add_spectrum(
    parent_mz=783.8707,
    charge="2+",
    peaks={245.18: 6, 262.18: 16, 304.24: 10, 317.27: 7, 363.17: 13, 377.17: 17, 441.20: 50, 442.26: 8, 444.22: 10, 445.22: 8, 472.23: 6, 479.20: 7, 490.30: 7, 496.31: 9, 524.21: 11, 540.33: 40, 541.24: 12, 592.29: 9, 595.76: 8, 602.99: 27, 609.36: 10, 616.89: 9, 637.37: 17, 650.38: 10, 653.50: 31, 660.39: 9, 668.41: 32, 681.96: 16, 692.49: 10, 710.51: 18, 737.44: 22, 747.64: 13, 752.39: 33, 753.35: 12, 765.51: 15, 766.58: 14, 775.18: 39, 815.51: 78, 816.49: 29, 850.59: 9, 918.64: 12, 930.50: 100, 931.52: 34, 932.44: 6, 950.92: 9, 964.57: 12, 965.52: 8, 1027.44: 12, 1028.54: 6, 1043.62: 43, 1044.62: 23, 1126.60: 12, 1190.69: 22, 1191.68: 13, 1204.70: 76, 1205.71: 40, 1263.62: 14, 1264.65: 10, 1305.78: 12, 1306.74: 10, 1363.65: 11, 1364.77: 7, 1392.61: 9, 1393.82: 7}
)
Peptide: FGGDFLDFQVHER
ID confidence: 0.99
Precursor mass error: +0.4 ppm
Bonds covered: 12 of 12
From protein: Actin-related protein 7 (ARP7, Q12406)
Position in protein: 184-196
Organism: Saccharomyces cerevisiae
Measured neutral mass: 1565.727 Da
Assignments: b3-NH3 (245.18), b3 (262.18), y2 (304.24), b4 (377.17), y3 (441.20), y3 isotope (442.26), a5 (496.31), b5 (524.21), y4 (540.33), y4 isotope (541.24), a6 (609.36), b6 (637.37), y5-H2O (650.38), y10^2 (653.50), y5 (668.41), y11^2 (681.96), y12^2 (710.51), b7 (752.39), b7 isotope (753.35), p-H2O^2 (775.18), y6 (815.51), y6 isotope (816.49), y7 (930.50), y7 isotope (931.52), b9 (1027.44), b9 isotope (1028.54), y8 (1043.62), y8 isotope (1044.62), b10 (1126.60), y9 (1190.69), y9 isotope (1191.68), b11 (1263.62), b11 isotope (1264.65), y10 (1305.78), y10 isotope (1306.74), b12 (1392.61)

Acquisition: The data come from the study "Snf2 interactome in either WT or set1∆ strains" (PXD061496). This sample is of Saccharomyces cerevisiae origin. Proteins were proteolysed with trypsin. The mass spectrometer used for acquisition was Orbitrap Fusion. Fragment m/z values are accurate only to about 0.5.